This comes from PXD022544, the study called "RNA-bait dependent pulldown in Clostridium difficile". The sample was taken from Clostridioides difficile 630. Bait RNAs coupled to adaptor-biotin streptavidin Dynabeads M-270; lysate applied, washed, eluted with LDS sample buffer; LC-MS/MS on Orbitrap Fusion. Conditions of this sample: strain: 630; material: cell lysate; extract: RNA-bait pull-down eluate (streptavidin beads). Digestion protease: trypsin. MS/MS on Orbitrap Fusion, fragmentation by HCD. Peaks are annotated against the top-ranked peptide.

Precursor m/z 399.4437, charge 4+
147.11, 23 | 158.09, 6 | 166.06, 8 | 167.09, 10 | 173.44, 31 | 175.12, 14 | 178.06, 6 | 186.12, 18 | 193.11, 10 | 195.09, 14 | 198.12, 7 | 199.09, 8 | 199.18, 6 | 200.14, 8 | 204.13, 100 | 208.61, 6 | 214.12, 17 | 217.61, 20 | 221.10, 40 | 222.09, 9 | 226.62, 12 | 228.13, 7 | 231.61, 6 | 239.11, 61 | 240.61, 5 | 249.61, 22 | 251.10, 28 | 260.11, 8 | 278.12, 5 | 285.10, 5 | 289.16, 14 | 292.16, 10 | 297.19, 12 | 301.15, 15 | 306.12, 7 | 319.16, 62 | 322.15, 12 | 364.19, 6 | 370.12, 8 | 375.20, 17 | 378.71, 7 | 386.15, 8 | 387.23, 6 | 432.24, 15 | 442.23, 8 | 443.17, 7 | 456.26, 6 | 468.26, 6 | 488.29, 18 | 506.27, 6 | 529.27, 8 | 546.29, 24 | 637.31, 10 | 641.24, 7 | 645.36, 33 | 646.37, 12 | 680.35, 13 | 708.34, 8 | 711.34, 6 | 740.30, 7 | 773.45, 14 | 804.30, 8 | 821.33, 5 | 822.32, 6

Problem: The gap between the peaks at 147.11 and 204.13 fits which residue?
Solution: The two peaks differ by 57.02; this matches glycine (G), residue mass 57.02.

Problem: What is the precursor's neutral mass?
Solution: The calculation (m/z − 1.00728) × 4 returns 1593.746 Da.

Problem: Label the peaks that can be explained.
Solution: y2 = 204.13; y3 = 319.16; b2 = 239.11; b2-H2O = 221.10; y6 = 645.36; y5 = 546.29; y1 = 147.11; y2-H2O = 186.12; int. VN = 214.12; y4 = 432.24; y3-H2O = 301.15; y7 = 773.45; b3-CH4SO = 322.15; int. YK = 292.16; b4++ = 222.09; int. NI-CO = 200.14; y5-NH3 = 529.27; b3 = 386.15; b7-H2O = 804.30; int. VNID = 442.23; y7-NH3++ = 378.71; b4 = 443.17; b6-H2O = 641.24; int. NI = 228.13; y7++ = 387.23; int. HM[+15.9949] = 285.10

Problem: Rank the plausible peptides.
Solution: THM[+15.9949]GTDYKVNIDGK (confidence 99%)

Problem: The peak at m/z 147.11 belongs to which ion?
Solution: For m/z 147.11, the assignment is y1: the last residue (K), charge 1+.

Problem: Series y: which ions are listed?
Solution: y1, y2, y3, y4, y5, y6 and y7.

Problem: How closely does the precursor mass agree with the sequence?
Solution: That is an error of 0.0 ppm, since the calculated m/z is 399.4437.

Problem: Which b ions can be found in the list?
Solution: b2, b3 and b4.